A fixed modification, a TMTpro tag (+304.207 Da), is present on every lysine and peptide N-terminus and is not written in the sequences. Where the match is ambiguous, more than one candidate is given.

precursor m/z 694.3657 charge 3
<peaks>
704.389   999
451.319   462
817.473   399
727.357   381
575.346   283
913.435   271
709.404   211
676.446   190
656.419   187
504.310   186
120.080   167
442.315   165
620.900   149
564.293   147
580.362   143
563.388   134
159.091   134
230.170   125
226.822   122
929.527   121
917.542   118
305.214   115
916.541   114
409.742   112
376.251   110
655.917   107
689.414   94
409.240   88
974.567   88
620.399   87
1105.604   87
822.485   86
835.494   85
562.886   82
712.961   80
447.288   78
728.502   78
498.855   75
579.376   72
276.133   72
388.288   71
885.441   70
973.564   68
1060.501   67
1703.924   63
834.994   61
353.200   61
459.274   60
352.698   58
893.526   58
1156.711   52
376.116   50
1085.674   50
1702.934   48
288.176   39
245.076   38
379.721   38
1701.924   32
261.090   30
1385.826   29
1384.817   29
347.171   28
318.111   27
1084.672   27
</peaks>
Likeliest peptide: GSDYWFQAIEEK
Confidence: almost certain, 99%
Elemental formula: C84[13C]14H143N17[15N]4O28
Calculated mass: 2080.0763 Da
Matched intensity: 29%
Backbone bonds with an ion: 9 of 11
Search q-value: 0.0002
Protein: Uncharacterized protein (Bd0413, Q6MQP7)
Position in protein: 101-112
Organism: Bdellovibrio bacteriovorus
Residues whose order the peaks leave open: G1-D3
Marked peaks: 120.080 -> imm F | 159.091 -> imm W | 305.214 -> tag ion | 347.171 -> int(FQA) | 451.319 -> y1 | 564.293 -> b3 | 580.362 -> y2 | 709.404 -> y3 | 727.357 -> b4 | 822.485 -> y4 | 885.441 -> a5 | 893.526 -> y5 | 913.435 -> b5 | 1060.501 -> b6
Likely co-fragmented peptide: AAGAELVGMEDLADQIKK, 4+, precursor 693.65. Ions: 447.288 -> b2 | 504.310 -> b3 | 575.346 -> b4 | 704.389 -> b5 | 817.473 -> b6 | 916.541 -> b7 | 973.564 -> b8

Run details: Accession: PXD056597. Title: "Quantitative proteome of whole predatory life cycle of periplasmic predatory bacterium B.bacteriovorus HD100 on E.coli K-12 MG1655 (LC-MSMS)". The sample analysed here came from Bdellovibrio bacteriovorus HD100. Conditions of this sample: strain: HD100 and K-12 MG1655; material: cell pellet; genotype: wild type; medium: Ca/HEPES buffer. Protein cleavage by trypsin. Measured on Orbitrap Fusion Lumos.